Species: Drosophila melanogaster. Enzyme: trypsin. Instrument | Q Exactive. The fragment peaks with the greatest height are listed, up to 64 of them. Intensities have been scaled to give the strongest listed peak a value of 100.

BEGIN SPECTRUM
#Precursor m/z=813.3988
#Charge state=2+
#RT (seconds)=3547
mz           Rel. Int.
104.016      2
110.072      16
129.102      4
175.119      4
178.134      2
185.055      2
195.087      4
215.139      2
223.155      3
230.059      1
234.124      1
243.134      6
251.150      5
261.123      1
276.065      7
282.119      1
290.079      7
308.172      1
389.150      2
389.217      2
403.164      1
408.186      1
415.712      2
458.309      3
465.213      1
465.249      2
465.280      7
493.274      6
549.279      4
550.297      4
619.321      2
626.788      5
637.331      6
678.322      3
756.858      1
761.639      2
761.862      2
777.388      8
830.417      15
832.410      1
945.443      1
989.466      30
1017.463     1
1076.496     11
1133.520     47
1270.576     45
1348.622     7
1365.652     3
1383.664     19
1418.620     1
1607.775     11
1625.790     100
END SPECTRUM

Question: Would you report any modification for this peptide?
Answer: No.

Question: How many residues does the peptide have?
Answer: The peptide has 14 residues.

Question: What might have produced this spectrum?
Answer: LELHGSPDVESWTR
How sure: 99%

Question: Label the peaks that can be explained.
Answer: 175.119: y1, 549.279: y4, 678.322: y5, 777.388: y6, 989.466: y8, 1076.496: y9, 1133.520: y10, 1270.576: y11, 1383.664: y12, 756.858: y13++, 243.134: b2, 493.274: b4, 550.297: b5, 637.331: b6, 626.788: y11-H2O++, 1365.652: y12-H2O, 619.321: b6-H2O, 215.139: a2, 465.280: a4, 1625.790: prec, 195.087: int HG, 223.155: int LH-CO, 251.150: int LH, 282.119: int HGS, 308.172: int LHG, 403.164: int ESW, 110.072: H immonium